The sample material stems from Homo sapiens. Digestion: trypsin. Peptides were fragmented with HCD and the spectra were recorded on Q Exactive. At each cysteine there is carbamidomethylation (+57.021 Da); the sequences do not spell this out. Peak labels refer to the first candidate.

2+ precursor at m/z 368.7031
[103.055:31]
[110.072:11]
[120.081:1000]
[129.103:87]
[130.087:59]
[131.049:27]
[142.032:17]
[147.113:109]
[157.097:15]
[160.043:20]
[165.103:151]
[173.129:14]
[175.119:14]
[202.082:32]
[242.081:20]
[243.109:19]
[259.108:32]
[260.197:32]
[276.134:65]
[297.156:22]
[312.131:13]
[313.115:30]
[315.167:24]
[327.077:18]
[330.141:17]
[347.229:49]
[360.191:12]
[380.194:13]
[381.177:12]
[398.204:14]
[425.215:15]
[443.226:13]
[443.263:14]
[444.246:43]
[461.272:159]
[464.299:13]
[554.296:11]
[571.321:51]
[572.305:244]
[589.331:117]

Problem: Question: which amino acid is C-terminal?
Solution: Lysine [K].

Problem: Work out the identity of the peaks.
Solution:
y1 +K 147.113
y2 +L 260.197
y3 +S 347.229
y6 +GGQ 589.331
y1-H2O 129.103
y1-NH3 130.087
y6-H2O 571.321
y6-NH3 572.305
prec-NH3^2 360.191
int(GGQ) 243.109
int(GGQS) 330.141
imm. F 120.081

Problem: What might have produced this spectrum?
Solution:
1) FGGQSLK, 95%

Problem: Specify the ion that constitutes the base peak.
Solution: Peak at m/z 120.081, assigned imm. F: the immonium ion of phenylalanine.

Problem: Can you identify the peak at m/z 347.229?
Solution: The peak at m/z 347.229 belongs to y3, i.e. the last 3 residues (SLK), charge 1+.